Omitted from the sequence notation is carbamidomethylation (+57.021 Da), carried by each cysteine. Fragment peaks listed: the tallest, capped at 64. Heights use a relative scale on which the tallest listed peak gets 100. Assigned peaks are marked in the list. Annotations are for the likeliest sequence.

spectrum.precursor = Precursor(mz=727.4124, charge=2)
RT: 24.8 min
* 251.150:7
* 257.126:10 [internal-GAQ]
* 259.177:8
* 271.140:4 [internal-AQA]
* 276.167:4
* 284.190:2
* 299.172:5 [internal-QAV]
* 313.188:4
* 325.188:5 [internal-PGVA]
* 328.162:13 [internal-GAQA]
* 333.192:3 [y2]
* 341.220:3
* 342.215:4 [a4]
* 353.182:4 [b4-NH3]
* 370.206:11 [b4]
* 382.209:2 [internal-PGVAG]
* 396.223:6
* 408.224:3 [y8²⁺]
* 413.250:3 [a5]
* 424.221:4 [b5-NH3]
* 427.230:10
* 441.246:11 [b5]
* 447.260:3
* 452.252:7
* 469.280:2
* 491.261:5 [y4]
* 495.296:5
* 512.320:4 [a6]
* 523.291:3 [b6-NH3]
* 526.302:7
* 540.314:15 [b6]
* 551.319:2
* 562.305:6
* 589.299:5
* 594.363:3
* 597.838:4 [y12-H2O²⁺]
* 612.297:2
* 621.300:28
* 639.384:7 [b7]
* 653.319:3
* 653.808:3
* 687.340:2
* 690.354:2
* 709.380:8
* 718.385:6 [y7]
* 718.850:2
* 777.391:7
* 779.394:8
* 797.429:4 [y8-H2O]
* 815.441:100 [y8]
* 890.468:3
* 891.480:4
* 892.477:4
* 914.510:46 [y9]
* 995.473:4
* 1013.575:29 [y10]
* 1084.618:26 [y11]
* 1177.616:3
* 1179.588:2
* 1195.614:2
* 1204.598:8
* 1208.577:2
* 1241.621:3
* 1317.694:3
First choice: LGAQAVVPGVAGTWK, 99%
Theoretical neutral mass: 1452.8089 Da
Precursor error: +0.9 ppm
Explained intensity: 64%
Backbone bonds with an ion: 7 of 14

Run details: Organism: Myxococcus xanthus. Sample details: material: cells; treatment: biotin 100 µM and cephalexin 35 µg/ml; time: 4 h; medium: 1% CTT liquid medium; extract: streptavidin enrichment of biotinylated proteins, on-bead tryptic digest. The peptides come from proteins digested with trypsin. These are HCD spectra acquired on Orbitrap Exploris 480.